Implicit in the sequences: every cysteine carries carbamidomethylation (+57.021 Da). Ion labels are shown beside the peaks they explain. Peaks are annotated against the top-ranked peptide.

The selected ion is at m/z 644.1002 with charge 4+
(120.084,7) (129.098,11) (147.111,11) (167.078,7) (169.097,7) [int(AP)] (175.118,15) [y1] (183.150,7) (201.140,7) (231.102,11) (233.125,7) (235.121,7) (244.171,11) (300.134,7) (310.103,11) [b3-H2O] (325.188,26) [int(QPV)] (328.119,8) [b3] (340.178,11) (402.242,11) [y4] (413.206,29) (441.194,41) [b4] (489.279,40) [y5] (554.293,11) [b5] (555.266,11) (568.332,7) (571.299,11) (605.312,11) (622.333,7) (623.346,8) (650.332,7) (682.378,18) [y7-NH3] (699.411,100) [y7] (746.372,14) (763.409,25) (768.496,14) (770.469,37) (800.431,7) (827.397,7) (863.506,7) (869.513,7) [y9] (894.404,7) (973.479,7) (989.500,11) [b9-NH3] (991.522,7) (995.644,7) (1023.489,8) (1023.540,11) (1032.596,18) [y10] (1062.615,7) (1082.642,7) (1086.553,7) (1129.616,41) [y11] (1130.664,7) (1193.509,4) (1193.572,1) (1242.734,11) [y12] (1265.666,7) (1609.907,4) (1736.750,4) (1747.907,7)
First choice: [Gln->pyro-Glu]-QSEILQPVQNPNLPYVAPISGGLR
Confidence: 90%
PTMs: cyclisation to pyroglutamate on the N-terminus
Molecular formula: C116H185N31O35
Calculated monoisotopic mass: 2572.3649 Da
Explained intensity: 48%
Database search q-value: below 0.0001
Order taken from the database: Q1-E3, Q6-N12, V16-A17, P18-I19, G21-L23

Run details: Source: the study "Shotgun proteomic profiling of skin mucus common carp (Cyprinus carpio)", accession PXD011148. This sample is of Cyprinus carpio origin. Recorded for this sample: material: skin mucus; treatment: non-exposed control; group: non-exposed control. Proteolytic enzyme: trypsin. Measured on TripleTOF 5600.